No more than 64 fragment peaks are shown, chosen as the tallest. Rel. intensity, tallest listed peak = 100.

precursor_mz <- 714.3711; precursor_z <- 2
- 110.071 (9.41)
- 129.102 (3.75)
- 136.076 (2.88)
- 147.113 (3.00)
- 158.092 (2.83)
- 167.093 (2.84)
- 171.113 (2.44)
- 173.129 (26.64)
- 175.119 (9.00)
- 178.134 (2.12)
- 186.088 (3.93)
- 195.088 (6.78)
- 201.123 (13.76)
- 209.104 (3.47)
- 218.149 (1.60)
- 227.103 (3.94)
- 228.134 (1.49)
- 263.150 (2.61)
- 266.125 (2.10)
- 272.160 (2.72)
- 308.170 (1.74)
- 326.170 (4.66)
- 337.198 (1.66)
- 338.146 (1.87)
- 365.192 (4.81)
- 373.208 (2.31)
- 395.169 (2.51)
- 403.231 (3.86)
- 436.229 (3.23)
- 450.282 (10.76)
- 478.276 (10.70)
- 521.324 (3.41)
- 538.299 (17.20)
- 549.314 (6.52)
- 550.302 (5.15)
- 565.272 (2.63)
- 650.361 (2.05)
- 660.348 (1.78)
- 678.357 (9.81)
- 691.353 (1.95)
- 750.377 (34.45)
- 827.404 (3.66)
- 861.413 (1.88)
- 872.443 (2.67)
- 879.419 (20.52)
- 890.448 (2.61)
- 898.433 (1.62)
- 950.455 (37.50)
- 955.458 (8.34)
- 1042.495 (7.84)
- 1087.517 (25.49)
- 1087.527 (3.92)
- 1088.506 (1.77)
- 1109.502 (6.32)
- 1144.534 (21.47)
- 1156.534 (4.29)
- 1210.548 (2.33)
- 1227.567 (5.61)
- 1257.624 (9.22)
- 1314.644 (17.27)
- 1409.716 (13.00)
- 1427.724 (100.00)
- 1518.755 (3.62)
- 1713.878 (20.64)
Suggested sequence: IGLGHAEPDSYLR
Match confidence: probable, 90%
Modified residues: none
Theoretical neutral mass: 1426.7205 Da
Precursor error: +5.0 ppm
Intensity explained: 68%
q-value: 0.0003
Protein's organism: Nematostella vectensis
Peak annotations: 175.119 = y1; 538.299 = y4; 750.377 = y6; 879.419 = y7; 950.455 = y8; 1087.517 = y9; 1144.534 = y10; 1257.624 = y11; 1314.644 = y12; 171.113 = b2; 478.276 = b5; 549.314 = b6; 678.357 = b7; 158.092 = y1-NH3; 861.413 = y7-H2O; 660.348 = b7-H2O; 450.282 = a5; 650.361 = a7; 1427.724 = precursor; 167.093 = GH-CO internal; 195.088 = GH internal; 209.104 = HA internal; 227.103 = EP internal; 228.134 = GLG internal; 266.125 = GHA internal; 308.170 = LGH internal; 338.146 = HAE internal; 365.192 = GLGH internal; 395.169 = GHAE internal; 110.071 = imm. H; 136.076 = imm. Y

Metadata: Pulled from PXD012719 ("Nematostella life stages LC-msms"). The sample is from Nematostella vectensis. Digestion was done with trypsin. The mass spectrometer was Q Exactive. The peak lists were processed by MaxQuant, which moves fragments of known charge to their 1+ m/z.